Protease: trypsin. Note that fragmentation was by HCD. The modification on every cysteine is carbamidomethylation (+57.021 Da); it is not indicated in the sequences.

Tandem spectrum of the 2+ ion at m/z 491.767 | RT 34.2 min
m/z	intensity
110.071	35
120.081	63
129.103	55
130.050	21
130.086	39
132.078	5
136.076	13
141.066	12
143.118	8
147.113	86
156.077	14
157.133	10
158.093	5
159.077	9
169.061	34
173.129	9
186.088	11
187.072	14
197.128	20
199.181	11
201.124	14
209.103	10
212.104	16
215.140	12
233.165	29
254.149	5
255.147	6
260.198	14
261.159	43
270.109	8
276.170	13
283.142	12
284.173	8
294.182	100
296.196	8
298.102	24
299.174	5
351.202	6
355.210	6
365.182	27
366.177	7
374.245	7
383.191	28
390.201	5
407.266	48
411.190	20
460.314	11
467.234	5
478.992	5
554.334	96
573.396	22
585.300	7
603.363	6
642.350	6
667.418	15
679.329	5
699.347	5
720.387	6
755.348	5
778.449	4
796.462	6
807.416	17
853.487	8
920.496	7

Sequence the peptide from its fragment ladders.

Neutral precursor mass: 981.519 Da, from m/z 491.767 at charge 2+.

y series (read from the C-terminus; start 19.018, water plus a proton):
y1 147.113: +128.095 = K
y2 294.182: +147.069 = F
y3 407.266: +113.084 = L/I
y4 554.334: +147.068 = F
y5 667.418: +113.084 = L/I
y6 796.462: +129.044 = E
y7 853.487: +57.025 = G
Difference between MH+ and the last y ion: 129.04 = E

The matched sequence, EGEIFLFK, has a theoretical mass of 981.517 Da. Note that the steps do not separate L from I.

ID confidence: 0.99
Fragment annotation: imm. F at 120.081, y1-H2O at 129.103, y1-NH3 at 130.086, y1 at 147.113, a2 at 159.077, b2-H2O at 169.061, b2 at 187.072, int IF-CO at 233.165, int IF at 261.159, y2-H2O at 276.170, y2 at 294.182, b3-H2O at 298.102, int IFL at 374.245, int EIF at 390.201, y3 at 407.266, b4-H2O at 411.190, y4 at 554.334, y5 at 667.418, y6-H2O at 778.449, y6 at 796.462, y7 at 853.487